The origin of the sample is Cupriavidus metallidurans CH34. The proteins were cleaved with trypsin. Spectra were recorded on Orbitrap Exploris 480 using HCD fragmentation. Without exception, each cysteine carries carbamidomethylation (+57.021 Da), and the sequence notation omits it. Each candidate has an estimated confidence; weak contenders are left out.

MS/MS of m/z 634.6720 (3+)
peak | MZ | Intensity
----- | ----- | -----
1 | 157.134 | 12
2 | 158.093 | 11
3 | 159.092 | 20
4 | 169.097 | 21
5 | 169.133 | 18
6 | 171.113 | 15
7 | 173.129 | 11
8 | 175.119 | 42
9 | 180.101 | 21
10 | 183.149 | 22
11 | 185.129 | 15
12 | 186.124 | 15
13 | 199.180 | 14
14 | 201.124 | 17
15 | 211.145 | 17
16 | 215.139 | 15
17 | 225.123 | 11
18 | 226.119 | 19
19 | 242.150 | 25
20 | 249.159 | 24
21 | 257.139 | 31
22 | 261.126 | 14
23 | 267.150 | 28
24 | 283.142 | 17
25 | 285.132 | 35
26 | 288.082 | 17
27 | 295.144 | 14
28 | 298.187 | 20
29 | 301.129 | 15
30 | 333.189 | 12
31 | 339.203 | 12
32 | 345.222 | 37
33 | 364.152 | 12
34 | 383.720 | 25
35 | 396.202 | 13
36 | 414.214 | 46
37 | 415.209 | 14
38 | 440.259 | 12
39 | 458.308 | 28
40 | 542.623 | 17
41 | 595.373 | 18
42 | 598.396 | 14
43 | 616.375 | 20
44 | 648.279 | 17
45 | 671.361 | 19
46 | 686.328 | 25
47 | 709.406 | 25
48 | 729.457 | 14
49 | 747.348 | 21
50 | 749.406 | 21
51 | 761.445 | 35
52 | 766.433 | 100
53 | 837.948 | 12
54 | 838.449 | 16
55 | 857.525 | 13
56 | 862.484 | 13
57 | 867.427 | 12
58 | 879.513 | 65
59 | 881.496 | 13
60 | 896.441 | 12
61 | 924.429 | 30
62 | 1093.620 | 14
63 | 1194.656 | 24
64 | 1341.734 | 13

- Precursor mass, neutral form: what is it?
  The expression (m/z − 1.00728) × 3 evaluates to 1900.994 Da.

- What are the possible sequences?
  LYHFFTDVIGNHLGLR - very strong

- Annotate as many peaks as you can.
  158.093 y1-17; 171.113 internal IG; 175.119 y1; 249.159 a2; 257.139 internal HF-28; 267.150 internal FF-28; 285.132 internal HF; 295.144 internal FF; 298.187 y5(2+); 301.129 internal YH; 345.222 y3; 364.152 internal FTD; 383.720 y7(2+); 396.202 b3-18; 414.214 b3; 440.259 y8(2+); 458.308 y4; 542.623 y14(3+); 595.373 y5; 671.361 y12(2+); 709.406 y6; 749.406 y7-17; 766.433 y7; 862.484 y8-17; 879.513 y8; 924.429 b7; 1093.620 y10; 1194.656 y11; 1341.734 y12